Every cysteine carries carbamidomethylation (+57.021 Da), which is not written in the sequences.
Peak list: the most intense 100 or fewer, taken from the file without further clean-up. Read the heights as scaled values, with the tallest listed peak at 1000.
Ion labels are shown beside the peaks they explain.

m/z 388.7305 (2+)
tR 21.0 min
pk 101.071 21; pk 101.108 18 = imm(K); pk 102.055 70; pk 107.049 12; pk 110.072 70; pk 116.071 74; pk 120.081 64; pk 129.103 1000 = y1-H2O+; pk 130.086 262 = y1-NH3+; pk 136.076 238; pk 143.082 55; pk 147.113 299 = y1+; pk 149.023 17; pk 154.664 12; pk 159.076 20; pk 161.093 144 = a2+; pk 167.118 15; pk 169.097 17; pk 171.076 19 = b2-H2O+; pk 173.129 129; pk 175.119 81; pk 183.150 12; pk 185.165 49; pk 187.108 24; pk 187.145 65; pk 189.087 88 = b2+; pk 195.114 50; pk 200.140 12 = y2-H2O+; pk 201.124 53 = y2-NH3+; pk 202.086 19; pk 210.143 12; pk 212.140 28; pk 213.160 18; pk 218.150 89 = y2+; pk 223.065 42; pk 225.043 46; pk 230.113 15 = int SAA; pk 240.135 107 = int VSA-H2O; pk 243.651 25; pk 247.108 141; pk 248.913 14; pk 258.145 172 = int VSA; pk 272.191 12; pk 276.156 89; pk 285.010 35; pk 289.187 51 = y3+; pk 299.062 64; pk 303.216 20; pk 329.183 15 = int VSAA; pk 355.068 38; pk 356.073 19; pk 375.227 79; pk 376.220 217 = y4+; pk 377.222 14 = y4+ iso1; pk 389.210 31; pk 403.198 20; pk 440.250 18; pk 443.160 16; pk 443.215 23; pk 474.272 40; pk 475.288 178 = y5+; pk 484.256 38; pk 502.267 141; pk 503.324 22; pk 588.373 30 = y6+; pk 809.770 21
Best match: TSIVSAAK (confident, 99%)
Chemical formula: C33H61N9O12; Calculated mass: 775.4440 Da; Error: +3.2 ppm; Intensity explained: 56%; Bonds covered: 6 of 7; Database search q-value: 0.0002; Order not fixed by the main ion series: T1-S2

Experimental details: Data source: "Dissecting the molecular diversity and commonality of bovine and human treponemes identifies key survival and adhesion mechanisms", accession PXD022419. Conditions of this sample: material: cell pellet. Enzyme used for proteolysis: trypsin. The instrument used was Q Exactive.